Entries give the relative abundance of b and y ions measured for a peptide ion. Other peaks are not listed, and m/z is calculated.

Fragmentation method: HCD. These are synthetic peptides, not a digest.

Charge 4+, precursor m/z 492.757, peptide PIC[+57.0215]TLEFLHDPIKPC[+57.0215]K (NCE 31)
147.113(13) y1|202.602(6) y3(2+)|211.144(39) b2|307.143(13) y2|332.176(4) y8(3+)|369.871(5) y9(3+)|371.175(28) b3|371.718(100) y6(2+)|404.196(94) y3|418.894(19) y10(3+)|
429.231(6) y7(2+)|472.222(65) b4|497.761(89) y8(2+)|532.291(34) y4|533.285(8) y13(3+)|554.303(43) y9(2+)|556.284(5) b9(2+)|585.307(21) b5|586.629(24) y14(3+)|613.797(44) b10(2+)|
627.837(72) y10(2+)|645.375(6) y5|662.324(6) b11(2+)|692.358(54) y11(2+)|714.349(24) b6|742.428(49) y6|748.900(15) y12(2+)|799.424(17) y13(2+)|857.455(26) y7|861.417(9) b7|
879.439(6) y14(2+)|994.514(5) y8

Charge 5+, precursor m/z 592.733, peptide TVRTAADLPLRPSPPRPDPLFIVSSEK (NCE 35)
147.113(36) y1|201.123(24) b2|276.155(6) y2|357.224(4) b3|358.190(7) b7(2+)|363.187(12) y3|405.224(3) y7(2+)|414.732(2) b8(2+)|450.219(29) y4|458.272(8) b4|
529.309(14) b5|549.288(35) y5|567.806(2) y10(2+)|600.346(7) b6|647.694(28) b18(3+)|662.372(25) y6|680.045(11) b19(3+)|711.400(72) y19(3+)|715.373(100) b7|717.739(10) b20(3+)|
738.420(4) b14(2+)|749.095(9) y20(3+)|766.762(9) b21(3+)|787.437(9) y21(3+)|809.440(8) y7|811.116(5) y22(3+)|828.457(8) b8|837.480(5) b23(3+)|883.478(5) y16(2+)|1019.563(20) b19(2+)|
1019.577(20) y9

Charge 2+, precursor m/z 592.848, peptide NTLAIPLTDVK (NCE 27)
147.113(3) y1|216.098(61) b2|246.181(7) y2|329.182(36) b3|336.700(3) y6(2+)|361.208(3) y3|393.242(2) y7(2+)|400.219(52) b4|462.256(5) y4|485.303(4) y9(2+)|
513.303(7) b5|535.826(1) y10(2+)|575.340(2) y5|610.356(1) b6|672.393(100) y6|723.440(1) b7|785.477(29) y7|824.488(1) b8|856.514(55) y8|969.598(33) y9|
1070.646(1) y10